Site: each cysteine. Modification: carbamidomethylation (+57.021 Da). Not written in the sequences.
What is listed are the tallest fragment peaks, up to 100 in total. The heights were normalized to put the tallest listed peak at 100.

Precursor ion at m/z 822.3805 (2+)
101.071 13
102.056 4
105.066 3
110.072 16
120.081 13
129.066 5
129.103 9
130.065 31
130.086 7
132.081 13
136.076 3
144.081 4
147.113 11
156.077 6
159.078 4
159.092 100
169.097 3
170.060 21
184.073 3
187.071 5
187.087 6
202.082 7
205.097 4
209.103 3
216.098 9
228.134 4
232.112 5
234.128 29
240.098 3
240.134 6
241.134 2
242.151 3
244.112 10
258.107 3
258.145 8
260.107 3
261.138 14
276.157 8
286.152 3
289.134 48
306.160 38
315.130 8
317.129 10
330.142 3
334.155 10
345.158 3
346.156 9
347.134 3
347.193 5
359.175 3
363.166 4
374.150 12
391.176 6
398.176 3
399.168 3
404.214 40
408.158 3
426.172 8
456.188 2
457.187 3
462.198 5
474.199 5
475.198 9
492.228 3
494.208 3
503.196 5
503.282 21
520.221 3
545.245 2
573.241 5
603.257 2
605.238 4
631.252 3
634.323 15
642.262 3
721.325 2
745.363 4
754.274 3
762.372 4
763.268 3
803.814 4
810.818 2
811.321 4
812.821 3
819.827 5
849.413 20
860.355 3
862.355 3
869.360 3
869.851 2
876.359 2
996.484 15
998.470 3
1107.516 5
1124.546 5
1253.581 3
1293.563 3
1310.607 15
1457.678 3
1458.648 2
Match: WFGEQFSQMVGAEK
Match probability: 0.99
Calculated mass: 1642.7450 Da
Cleavages seen: 12 of 13
From protein: Pyrophosphate--fructose 6-phosphate 1-phosphotransferase (pfp, A0AA91DG17)
Protein positions: 304-317
Neutral mass: 1642.746 Da
Order not fixed by the main ion series: S7-Q8
Ion assignments:
  101.071 immonium Q
  102.056 immonium E
  120.081 immonium F
  129.066 int. GA
  129.103 y1-H2O
  130.086 y1-NH3
  147.113 y1
  159.078 int. GE-CO
  159.092 immonium W
  187.071 int. GE
  205.097 int. FG
  216.098 int. SQ
  228.134 int. VGA
  232.112 int. QM-CO
  240.098 int. EQ-H2O
  258.107 int. EQ
  258.145 y2-H2O
  260.107 int. QM
  276.157 y2
  306.160 a2
  315.130 int. GEQ
  334.155 b2
  345.158 int. QFS-H2O
  347.193 y3
  359.175 int. QMV
  363.166 int. QFS
  391.176 b3
  404.214 y4
  462.198 int. FGEQ
  492.228 a4
  494.208 int. FSQM
  503.282 y5
  520.221 b4
  631.252 b5-NH3
  634.323 y6
  849.413 y8
  996.484 y9
  1107.516 y10-NH3
  1124.546 y10
  1253.581 y11
  1310.607 y12
  1457.678 y13

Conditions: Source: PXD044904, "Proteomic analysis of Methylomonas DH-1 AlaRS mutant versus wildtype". Derived from Methylomonas sp. The sample: strain: DH-1; material: cells; medium: nitrate mineral salts medium with 20% methane. Enzyme used for proteolysis: trypsin. Which instrument and fragmentation? Q Exactive Plus and HCD.